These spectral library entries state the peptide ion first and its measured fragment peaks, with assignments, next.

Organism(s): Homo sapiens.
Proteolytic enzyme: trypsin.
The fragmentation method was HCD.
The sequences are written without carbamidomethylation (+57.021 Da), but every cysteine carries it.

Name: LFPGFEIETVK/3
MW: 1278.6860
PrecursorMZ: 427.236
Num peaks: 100
101.07 2
102.06 12 imm. E
103.05 2
104.05 1
110.07 2
120.08 100 imm. F
127.09 2 internal PG-CO
129.10 8 y1-H2O
130.05 3
130.09 5 y1-NH3
133.09 2
136.08 1
145.06 2
147.11 11 y1
155.08 12 internal PG
157.13 1
165.10 10
169.13 2
172.11 2
173.13 3 internal TV-CO
175.12 3
177.10 1 internal GF-CO
183.11 1 internal TV-H2O
185.13 1
185.16 1
186.09 5
197.13 3
199.18 8
201.12 4 internal TV
205.10 1 internal GF
213.09 2
215.14 2 internal EI-CO
217.13 4 internal FP-CO
224.10 1
225.12 1 internal EI-H2O
226.89 1
227.10 1
227.17 8
228.13 1
233.16 16 a2
242.11 2
243.13 2 internal EI
244.16 1
245.13 2 internal FP
246.18 4 y2
254.15 1
261.16 7 b2
268.16 2
272.16 1
274.15 3
277.12 1 internal FE
295.18 1 y5++
296.20 12
299.17 3
302.15 7 internal FPG
312.16 1
314.21 5
319.18 1
326.17 2 internal IET-H2O
344.18 1 internal IET
347.23 7 y3
361.19 3
371.17 2
385.19 1
387.24 3 a4
389.18 2
391.19 3
403.20 2
415.23 5 b4
430.21 3
431.19 9 internal PGFE
440.25 1
446.20 1
458.26 5 y4-H2O
463.23 2
476.27 11 y4
510.27 3 y9++
526.27 1
534.30 2 a5
539.22 1
543.29 2
544.28 3
556.25 4
557.24 4
561.30 2
562.30 3 b5
574.26 6
589.35 10 y5
642.32 2
648.33 3
652.31 1
659.35 2
669.33 2
670.32 3
687.34 4
691.34 2 b6
700.39 3 y6-H2O
718.40 3 y6
865.46 1 y7
922.49 3 y8
Conf.: confident